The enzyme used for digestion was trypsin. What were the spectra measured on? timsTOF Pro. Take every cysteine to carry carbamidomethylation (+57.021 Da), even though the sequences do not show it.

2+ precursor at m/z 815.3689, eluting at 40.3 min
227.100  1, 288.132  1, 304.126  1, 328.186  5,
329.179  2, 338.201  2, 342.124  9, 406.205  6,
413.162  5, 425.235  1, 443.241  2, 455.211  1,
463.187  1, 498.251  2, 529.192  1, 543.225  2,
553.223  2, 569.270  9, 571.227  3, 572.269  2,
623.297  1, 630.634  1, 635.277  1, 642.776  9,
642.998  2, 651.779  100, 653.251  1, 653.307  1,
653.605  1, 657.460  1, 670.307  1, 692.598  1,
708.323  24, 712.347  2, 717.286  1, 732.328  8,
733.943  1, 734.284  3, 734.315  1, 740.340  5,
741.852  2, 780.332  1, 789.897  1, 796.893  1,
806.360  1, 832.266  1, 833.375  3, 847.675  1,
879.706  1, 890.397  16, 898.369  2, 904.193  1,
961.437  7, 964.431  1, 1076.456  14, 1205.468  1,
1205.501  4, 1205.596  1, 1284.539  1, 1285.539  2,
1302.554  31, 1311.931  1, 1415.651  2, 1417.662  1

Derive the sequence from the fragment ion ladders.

For the precursor at m/z 815.3689 in charge state 2+, the neutral mass is 1628.723 Da.

Starting from water plus a proton (19.018), the y series reads from the C-terminus:
y? 406.205: +387.187 = an unresolved gap
y? 569.270: +163.065 = Y
y? 732.328: +163.058 = Y
y? 833.375: +101.047 = T
y? 890.397: +57.022 = G
y? 961.437: +71.040 = A
y? 1076.456: +115.019 = D
y? 1205.501: +129.045 = E
y? 1302.554: +97.053 = P
y? 1415.651: +113.097 = L/I
End of the y ladder to MH+: 214.08 = a mass that would fit D + V

b ladder (N-terminus first), start = proton (1.007):
b? 328.186: +327.179 = an unresolved gap
b? 425.235: +97.049 = P
b? 740.340: +315.105 = a mass that would fit E + W

What the steps support is (214.08 Da)LPEDAGTYY(387.187 Da); they leave the rest open. Mass does not tell L from I, so L stands for either.

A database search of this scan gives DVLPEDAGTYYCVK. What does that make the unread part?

- DV: calculated 214.095, observed 214.08
- C(cam)VK: calculated 387.194, observed 387.187
Calculated mass 1628.739 Da; observed 1628.723 Da.

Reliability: confident, 99%
Explained peaks: 651.78 is y_11 2+, 1302.55 is y_11, 708.32 is y_12 2+, 890.40 is y_7, 1076.46 is y_9, 342.12 is internal-PED, 569.27 is y_4, 642.78 is y_11-H2O 2+, 732.33 is y_5, 961.44 is y_8, 406.21 is y_3, 740.34 is b_7, 328.19 is b_3, 413.16 is internal-PEDA, 1205.50 is y_10, 571.23 is internal-PEDAGT, 833.38 is y_6, 1285.54 is y_11-NH3, 712.35 is a_7, 1415.65 is y_12, 806.36 is precursor-H2O 2+, 455.21 is internal-LPED, 1284.54 is y_11-H2O, 425.24 is b_4, 227.10 is internal-PE